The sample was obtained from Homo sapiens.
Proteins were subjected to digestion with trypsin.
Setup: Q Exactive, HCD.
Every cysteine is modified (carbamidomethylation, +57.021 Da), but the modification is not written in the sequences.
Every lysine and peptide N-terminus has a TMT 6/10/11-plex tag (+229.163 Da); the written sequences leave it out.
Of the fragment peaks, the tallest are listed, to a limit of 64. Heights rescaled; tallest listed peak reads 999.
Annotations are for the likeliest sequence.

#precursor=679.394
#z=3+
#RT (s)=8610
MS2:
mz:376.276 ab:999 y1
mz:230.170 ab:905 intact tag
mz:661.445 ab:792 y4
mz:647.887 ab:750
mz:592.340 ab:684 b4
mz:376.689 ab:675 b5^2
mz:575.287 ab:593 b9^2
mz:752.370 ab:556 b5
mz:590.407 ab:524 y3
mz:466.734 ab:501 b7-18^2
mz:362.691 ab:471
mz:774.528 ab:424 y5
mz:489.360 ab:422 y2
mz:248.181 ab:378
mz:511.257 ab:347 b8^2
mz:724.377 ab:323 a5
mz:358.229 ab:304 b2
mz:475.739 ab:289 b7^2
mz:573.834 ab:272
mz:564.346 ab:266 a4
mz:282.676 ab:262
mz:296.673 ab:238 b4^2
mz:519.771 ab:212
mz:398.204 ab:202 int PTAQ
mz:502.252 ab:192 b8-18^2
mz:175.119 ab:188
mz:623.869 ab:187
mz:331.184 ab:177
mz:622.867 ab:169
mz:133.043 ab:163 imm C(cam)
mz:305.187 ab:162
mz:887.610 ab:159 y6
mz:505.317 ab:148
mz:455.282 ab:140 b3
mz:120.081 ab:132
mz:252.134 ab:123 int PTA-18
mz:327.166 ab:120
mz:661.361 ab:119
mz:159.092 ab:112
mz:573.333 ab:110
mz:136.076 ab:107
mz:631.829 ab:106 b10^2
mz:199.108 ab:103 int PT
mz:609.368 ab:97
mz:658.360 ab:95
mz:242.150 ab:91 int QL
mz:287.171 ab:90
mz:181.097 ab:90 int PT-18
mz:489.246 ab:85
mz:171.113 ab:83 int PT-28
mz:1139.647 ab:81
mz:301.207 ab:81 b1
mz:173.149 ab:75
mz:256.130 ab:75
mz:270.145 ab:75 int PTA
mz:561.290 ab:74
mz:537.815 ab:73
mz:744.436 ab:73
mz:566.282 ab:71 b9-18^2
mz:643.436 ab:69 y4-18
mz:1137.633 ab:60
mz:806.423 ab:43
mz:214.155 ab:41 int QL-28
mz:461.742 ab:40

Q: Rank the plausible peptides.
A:
#1 AGPHCPTAQLIATLK (prob. 0.99)

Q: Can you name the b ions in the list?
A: b1, b2, b3, b4, b5, b7, b8, b9 and b10.

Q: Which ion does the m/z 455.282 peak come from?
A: The identity of the m/z 455.282 peak is b3: the first 3 residues (AGP), charge 1+.

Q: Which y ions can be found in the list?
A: y1, y2, y3, y4, y5 and y6.